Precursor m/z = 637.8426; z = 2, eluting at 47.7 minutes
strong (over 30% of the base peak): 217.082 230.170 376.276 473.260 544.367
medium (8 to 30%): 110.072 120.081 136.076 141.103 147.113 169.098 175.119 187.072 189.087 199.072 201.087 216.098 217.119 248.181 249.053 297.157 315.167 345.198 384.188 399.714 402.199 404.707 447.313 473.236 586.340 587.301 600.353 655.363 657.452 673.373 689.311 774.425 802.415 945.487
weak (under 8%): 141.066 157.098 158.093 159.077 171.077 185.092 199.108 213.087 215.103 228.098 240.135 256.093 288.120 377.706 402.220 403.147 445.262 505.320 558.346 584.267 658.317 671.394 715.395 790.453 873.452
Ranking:
#1 SEADSQIPAK[+229.1629] (99%)
Share of listed intensity explained: 32%; Bonds covered: 7 of 9; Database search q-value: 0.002; Neutral mass: 1273.671 Da; Order not fixed by the main ion series: S1-E2, S5-Q6
Peak annotations:
ion	m/z
y1	376.276
y2	447.313
y3	544.367
y4	657.452
b2	217.082
b3	288.120
b4	403.147
b2-H2O	199.072
a2	189.087
whole tag	230.170

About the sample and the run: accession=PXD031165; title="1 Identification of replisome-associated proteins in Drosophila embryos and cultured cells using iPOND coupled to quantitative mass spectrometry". Sample from Drosophila melanogaster. Sample details: extract: iPOND streptavidin pull-down of EdU-labelled nascent chromatin; multiplexed conditions: EdU pulse and thymidine chase replicates. Cleaved with trypsin. Fragmentation mode: HCD.